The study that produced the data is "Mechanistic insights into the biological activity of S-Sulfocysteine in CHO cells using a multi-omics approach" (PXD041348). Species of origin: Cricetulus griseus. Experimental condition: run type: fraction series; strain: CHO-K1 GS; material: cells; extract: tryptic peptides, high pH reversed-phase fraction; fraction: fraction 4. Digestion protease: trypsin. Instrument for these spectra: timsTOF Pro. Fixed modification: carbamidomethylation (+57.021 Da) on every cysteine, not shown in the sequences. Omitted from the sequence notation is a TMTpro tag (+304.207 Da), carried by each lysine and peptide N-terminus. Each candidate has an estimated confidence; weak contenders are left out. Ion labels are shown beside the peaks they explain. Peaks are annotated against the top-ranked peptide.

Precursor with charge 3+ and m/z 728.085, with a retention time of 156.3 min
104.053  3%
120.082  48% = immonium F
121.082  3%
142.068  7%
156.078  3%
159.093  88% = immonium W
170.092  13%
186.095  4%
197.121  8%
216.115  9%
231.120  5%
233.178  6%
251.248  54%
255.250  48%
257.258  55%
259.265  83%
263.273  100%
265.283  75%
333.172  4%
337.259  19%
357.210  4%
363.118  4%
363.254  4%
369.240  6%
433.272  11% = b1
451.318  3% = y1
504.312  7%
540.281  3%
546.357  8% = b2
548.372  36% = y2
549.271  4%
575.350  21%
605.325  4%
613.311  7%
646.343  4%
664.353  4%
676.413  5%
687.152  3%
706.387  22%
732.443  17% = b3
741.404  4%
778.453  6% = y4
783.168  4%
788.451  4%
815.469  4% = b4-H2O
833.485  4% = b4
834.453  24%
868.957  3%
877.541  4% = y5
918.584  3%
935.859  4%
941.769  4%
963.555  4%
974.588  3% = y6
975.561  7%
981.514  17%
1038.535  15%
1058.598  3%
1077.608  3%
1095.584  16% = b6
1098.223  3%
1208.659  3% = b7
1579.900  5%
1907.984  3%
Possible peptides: {"QLWTFDLPVTEPK": "almost certain, 99%"}
Mods: only the fixed ones; Elemental formula: C91[13C]14H162N18[15N]4O27; Monoisotopic mass: 2181.2331 Da; Share of listed intensity explained: 26%; Backbone bonds with an ion: 10 of 12; Observed mass: 2181.233 Da